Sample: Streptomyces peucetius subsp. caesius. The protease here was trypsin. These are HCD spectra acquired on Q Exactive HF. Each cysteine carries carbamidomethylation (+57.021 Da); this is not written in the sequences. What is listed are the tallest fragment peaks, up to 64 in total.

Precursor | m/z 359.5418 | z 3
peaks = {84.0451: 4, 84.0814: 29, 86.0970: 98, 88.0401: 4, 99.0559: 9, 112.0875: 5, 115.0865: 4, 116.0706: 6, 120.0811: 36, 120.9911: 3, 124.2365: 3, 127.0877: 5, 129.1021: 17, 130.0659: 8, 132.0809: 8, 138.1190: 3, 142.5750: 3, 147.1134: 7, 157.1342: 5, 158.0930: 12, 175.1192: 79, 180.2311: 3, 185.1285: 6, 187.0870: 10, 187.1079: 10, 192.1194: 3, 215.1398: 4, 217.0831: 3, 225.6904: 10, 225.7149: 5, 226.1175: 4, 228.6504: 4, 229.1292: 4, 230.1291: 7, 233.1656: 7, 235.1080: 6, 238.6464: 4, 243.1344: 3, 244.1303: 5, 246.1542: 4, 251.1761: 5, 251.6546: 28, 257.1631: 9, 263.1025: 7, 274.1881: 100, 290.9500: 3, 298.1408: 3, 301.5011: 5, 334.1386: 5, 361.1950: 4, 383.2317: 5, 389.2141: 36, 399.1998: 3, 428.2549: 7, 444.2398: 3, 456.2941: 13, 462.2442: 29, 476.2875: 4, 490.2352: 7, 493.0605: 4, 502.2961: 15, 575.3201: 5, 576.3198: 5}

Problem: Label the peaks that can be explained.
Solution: 175.1192 -> y1+ +R; 274.1881 -> y2+ +V; 389.2141 -> y3+ +D; 502.2961 -> y4+ +L; 251.6546 -> y4++; 575.3201 -> b5+; 158.0930 -> y1-NH3+; 257.1631 -> y2-NH3+; 244.1303 -> b4-NH3++; 157.1342 -> int(AL-CO); 185.1285 -> int(AL); 235.1080 -> int(DF-CO); 263.1025 -> int(DF); 334.1386 -> int(DFA); 84.0814 -> immonium K-NH3; 86.0970 -> immonium L/I; 88.0401 -> immonium D; 112.0875 -> immonium R-NH3; 120.0811 -> immonium F

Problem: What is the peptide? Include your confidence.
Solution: LKDFALDVR
Confidence: 0.95
Also possible: none found

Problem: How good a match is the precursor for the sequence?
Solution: Calculated m/z 359.5415 implies an error of +0.9 ppm.

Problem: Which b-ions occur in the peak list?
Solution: b5.

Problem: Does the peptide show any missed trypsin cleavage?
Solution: n = 1; after K2.